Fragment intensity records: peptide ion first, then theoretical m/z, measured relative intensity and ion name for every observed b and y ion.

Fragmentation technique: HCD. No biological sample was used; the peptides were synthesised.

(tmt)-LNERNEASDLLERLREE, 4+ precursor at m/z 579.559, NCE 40
• 148.060	3 y1
• 343.254	6 b1
• 351.698	9 y5 2+
• 371.724	6 b4 2+
• 428.746	4 b5 2+
• 433.204	3 y3
• 457.297	8 b2
• 472.762	2 y7 2+
• 493.267	9 b6 2+
• 528.785	4 b7 2+
• 529.304	51 y8 2+
• 546.288	6 y4
• 572.301	6 b8 2+
• 577.299	5 y14 3+
• 586.340	9 b3
• 586.817	3 y9 2+
• 590.650	3 b13 3+
• 628.344	2 b14 3+
• 629.815	100 b9 2+
• 658.328	1 y16 3+
• 665.852	12 y11 2+
• 686.357	15 b10 2+
• 730.373	5 y12 2+
• 742.899	3 b11 2+
• 787.394	7 y13 2+
• 807.420	2 b12 2+

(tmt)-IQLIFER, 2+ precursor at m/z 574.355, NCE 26
• 175.119	100 y1
• 304.162	3 y2
• 343.254	38 b1
• 451.230	4 y3
• 471.313	15 b2
• 564.314	7 y4
• 584.397	24 b3
• 677.398	9 y5
• 697.481	54 b4
• 805.457	42 y6
• 844.549	31 b5
• 973.592	86 b6

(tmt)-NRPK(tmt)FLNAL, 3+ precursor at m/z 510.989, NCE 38
• 132.102	70 y1
• 203.139	40 y2
• 250.661	33 b2 2+
• 317.182	12 y3
• 344.213	12 b1
• 477.816	7 b4 2+
• 500.314	9 b2
• 516.326	16 y7 2+
• 551.350	26 b5 2+
• 594.377	21 y8 2+
• 597.367	7 b3
• 607.892	56 b6 2+
• 664.914	100 b7 2+
• 700.432	12 b8 2+
• 1031.645	21 y7

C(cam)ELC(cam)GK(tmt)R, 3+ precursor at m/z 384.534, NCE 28
• 175.119	31 y1
• 266.692	1 y2 2+
• 290.081	6 b2
• 295.203	30 y3 2+
• 375.218	67 y4 2+
• 403.165	1 b3
• 431.760	100 y5 2+
• 496.281	62 y6 2+

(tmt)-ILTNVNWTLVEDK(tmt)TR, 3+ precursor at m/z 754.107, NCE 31
• 175.119	17 y1
• 276.167	4 y2
• 317.216	100 y3 2+
• 343.254	40 b1
• 374.729	28 y4 2+
• 439.251	5 y5 2+
• 456.338	23 b2
• 488.785	8 y6 2+
• 545.327	11 y7 2+
• 557.386	11 b3
• 595.851	13 y8 2+
• 633.424	12 y3
• 671.429	31 b4
• 688.890	16 y9 2+
• 745.912	15 y10 2+
• 770.497	29 b5
• 795.446	7 y11 2+
• 852.468	13 y12 2+
• 877.494	25 y5
• 884.540	49 b6
• 902.991	31 y13 2+
• 959.533	68 y14 2+
• 976.562	29 y6
• 993.077	5 b13 2+
• 1043.601	31 b14 2+
• 1070.620	9 b7
• 1089.646	25 y7
• 1171.667	9 b8
• 1190.694	24 y8
• 1284.751	4 b9
• 1376.774	8 y9
• 1383.820	3 b10
• 1490.816	7 y10
• 1512.862	4 b11
• 1627.889	13 b12

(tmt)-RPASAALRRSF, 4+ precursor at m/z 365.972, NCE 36
• 166.086	23 y1
• 193.639	43 b1 2+
• 242.166	3 b2 2+
• 253.118	7 y2
• 277.684	10 b3 2+
• 321.200	52 b4 2+
• 351.556	16 b8 3+
• 356.719	88 b5 2+
• 359.205	10 y10 3+
• 375.224	7 y6 2+
• 386.271	5 b1
• 392.237	100 b6 2+
• 409.219	18 y3
• 410.743	20 y7 2+
• 448.779	21 b7 2+
• 454.259	54 y8 2+
• 489.778	32 y9 2+
• 526.830	15 b8 2+
• 538.304	38 y10 2+
• 641.393	8 b4
• 712.430	21 b5
• 783.467	16 b6

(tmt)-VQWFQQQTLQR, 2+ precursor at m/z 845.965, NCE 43
• 175.119	57 y1
• 303.178	16 y2
• 329.239	87 b1
• 416.262	12 y3
• 457.297	100 b2
• 517.309	9 y4
• 643.377	46 b3
• 645.368	6 y5
• 773.426	7 y6
• 790.445	23 b4
• 901.485	6 y7
• 918.503	13 b5
• 1046.562	5 b6
• 1048.553	7 y8
• 1234.633	5 y9
• 1362.691	5 y10
• 1516.811	1 b10

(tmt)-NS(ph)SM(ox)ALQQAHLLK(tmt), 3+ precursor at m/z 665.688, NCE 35
• 344.213	8 b1
• 370.255	35 y4 2+
• 376.276	75 y1
• 405.774	7 y5 2+
• 469.803	5 y6 2+
• 489.360	100 y2
• 511.211	4 b2
• 533.832	3 y7 2+
• 590.374	3 y8 2+
• 598.244	3 b3
• 602.444	71 y3
• 625.893	6 y9 2+
• 697.310	5 b10 2+
• 739.503	35 y4
• 745.279	5 b4
• 810.540	15 y5
• 816.316	14 b5
• 929.400	7 b6
• 938.598	6 y6
• 1057.459	2 b7
• 1066.657	2 y7
• 1185.517	2 b8
• 1256.554	4 b9

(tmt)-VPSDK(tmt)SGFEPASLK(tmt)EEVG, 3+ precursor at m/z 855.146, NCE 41
• 175.108	2 y2
• 329.239	100 b1
• 426.291	3 b2
• 493.308	2 b5 2+
• 536.824	3 b6 2+
• 565.335	5 b7 2+
• 628.350	22 b4
• 638.869	7 b8 2+
• 703.390	20 b9 2+
• 751.916	3 b10 2+
• 787.435	5 b11 2+
• 790.451	17 y5
• 830.951	4 b12 2+
• 887.493	5 b13 2+
• 903.535	7 y6
• 968.543	8 y14 2+
• 990.567	11 y7
• 1061.604	4 y8
• 1118.099	13 y17 2+
• 1158.657	26 y9
• 1287.699	4 y10
• 1405.773	2 b9

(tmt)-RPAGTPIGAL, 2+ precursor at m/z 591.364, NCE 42
• 132.102	57 y1
• 203.139	25 y2
• 260.160	5 y3
• 356.719	35 b5 2+
• 373.245	2 y4
• 386.271	33 b1
• 405.245	75 b6 2+
• 461.787	45 b7 2+
• 470.297	12 y5
• 490.298	100 b8 2+
• 525.817	22 b9 2+
• 554.361	2 b3
• 611.383	8 b4
• 712.430	27 b5
• 796.456	3 y9
• 809.483	5 b6
• 922.567	7 b7
• 979.589	18 b8
• 1050.626	2 b9

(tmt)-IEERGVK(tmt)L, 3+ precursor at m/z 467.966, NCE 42
• 132.102	12 y1
• 343.254	68 b1
• 379.224	25 b4 2+
• 401.279	37 y5 2+
• 407.735	5 b5 2+
• 465.800	63 y6 2+
• 472.297	100 b2
• 489.360	100 y2
• 530.322	37 y7 2+
• 588.428	14 y3
• 601.339	37 b3
• 645.450	63 y4
• 913.530	15 b6
• 1059.636	7 y7

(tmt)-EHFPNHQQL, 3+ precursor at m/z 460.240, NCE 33
• 132.102	5 y1
• 248.639	18 b2 2+
• 260.160	1 y2
• 322.174	8 b3 2+
• 359.213	23 b1
• 368.690	4 y6 2+
• 370.700	1 b4 2+
• 427.722	6 b5 2+
• 496.272	100 b2
• 525.278	4 y4
• 560.280	15 b7 2+
• 624.310	3 b8 2+
• 639.321	1 y5
• 643.340	18 b3
• 736.374	10 y6
• 854.436	11 b5
• 991.495	1 b6